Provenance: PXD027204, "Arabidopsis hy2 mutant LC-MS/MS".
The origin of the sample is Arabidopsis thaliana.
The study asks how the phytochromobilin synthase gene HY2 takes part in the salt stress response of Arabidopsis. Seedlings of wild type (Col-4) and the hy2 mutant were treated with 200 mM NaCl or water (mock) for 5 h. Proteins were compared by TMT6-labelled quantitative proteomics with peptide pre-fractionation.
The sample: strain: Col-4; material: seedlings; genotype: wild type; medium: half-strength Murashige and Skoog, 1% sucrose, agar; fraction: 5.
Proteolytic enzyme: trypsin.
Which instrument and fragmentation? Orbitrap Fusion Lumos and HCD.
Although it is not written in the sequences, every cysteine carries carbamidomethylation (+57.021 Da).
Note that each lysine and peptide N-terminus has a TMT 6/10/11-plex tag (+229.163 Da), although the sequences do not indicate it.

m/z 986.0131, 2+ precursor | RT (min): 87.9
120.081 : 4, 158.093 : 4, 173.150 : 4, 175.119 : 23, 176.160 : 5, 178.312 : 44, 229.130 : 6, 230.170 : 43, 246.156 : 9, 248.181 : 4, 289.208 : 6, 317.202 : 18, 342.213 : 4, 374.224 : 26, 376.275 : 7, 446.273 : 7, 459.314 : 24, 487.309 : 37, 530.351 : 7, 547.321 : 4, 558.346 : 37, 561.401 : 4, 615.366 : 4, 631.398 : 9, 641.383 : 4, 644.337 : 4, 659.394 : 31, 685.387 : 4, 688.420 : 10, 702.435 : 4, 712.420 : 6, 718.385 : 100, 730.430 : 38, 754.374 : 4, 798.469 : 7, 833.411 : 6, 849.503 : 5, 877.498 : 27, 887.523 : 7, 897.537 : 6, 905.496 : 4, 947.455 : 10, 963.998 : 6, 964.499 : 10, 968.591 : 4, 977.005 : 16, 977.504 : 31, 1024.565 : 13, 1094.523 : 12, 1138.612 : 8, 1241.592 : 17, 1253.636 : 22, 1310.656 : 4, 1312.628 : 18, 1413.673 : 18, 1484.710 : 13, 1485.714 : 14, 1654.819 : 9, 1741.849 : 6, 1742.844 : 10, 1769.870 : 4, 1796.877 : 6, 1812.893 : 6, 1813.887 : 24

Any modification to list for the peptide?
Modifications to report: none.

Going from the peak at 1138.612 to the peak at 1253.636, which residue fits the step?
Measured gap 115.024 versus residue mass 115.027: a match to aspartate (D).

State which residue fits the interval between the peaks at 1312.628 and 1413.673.
The gap is 101.045, which matches threonine (T), residue mass 101.048.

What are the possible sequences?
SGLATAFFNDGNTSLAR
Chance of being right: 99%
Could also be: n/a

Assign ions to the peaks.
{"imm(F)": 120.08, "y1-NH3": 158.09, "y1": 175.12, "y2-NH3": 229.13, "tag ion": 230.17, "y2": 246.16, "a1": 289.21, "b1": 317.20, "y3-NH3": 342.21, "b2": 374.22, "y4": 446.27, "a3": 459.31, "b3": 487.31, "a4": 530.35, "y5": 547.32, "b4": 558.35, "a5": 631.40, "b5-H2O": 641.38, "y6-NH3": 644.34, "b5": 659.39, "a6": 702.44, "b6-H2O": 712.42, "y7": 718.39, "b6": 730.43, "y8": 833.41, "a7": 849.50, "b7": 877.50, "y9": 947.46, "precursor-H2O++": 977.01, "precursor-NH3++": 977.50, "b8": 1024.57, "y10": 1094.52, "b9": 1138.61, "y11": 1241.59, "b10": 1253.64, "b11": 1310.66, "y12": 1312.63, "y13": 1413.67, "y14": 1484.71, "y14 isotope": 1485.71, "y16": 1654.82}

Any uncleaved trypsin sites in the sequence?
No missed sites.

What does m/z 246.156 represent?
The ion observed at m/z 246.156 is y2. It represents the last 2 residues (AR), charge 1+.

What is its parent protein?
DEAD-box ATP-dependent RNA helicase 37 (RH37, Q84W89), residues 515 to 531 (other genes whose proteins hold it: 2).